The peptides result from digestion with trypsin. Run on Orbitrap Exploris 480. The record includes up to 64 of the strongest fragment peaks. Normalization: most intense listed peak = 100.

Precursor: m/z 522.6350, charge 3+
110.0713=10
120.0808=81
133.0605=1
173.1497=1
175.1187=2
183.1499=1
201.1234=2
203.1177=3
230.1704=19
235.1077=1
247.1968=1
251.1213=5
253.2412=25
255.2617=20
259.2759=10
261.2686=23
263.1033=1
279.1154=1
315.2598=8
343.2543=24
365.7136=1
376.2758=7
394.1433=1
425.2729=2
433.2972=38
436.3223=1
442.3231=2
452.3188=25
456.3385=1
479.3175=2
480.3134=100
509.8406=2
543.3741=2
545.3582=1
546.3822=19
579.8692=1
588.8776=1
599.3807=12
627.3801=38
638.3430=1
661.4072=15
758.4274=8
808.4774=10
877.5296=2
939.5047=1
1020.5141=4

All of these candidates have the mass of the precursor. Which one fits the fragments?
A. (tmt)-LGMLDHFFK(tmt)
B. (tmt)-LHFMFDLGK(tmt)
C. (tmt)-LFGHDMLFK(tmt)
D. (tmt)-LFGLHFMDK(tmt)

Final answer: B, (tmt)-LHFMFDLGK(tmt). Count the b and y ions that match: 2 for A, 10 for B, 2 for C and 2 for D.

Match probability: 99%
Assigned peaks: [(110.0713, "immonium H"), (120.0808, "immonium F"), (230.1704, "cleaved tag"), (235.1077, "internal-FD-28"), (251.1213, "internal-FM-28"), (263.1033, "internal-FD"), (279.1154, "internal-FM"), (315.2598, "a1"), (343.2543, "b1"), (376.2758, "y1"), (394.1433, "internal-MFD"), (433.2972, "y2"), (452.3188, "a2"), (480.3134, "b2"), (546.3822, "y3"), (599.3807, "a3"), (627.3801, "b3"), (661.4072, "y4"), (758.4274, "b4"), (808.4774, "y5"), (1020.5141, "b6")]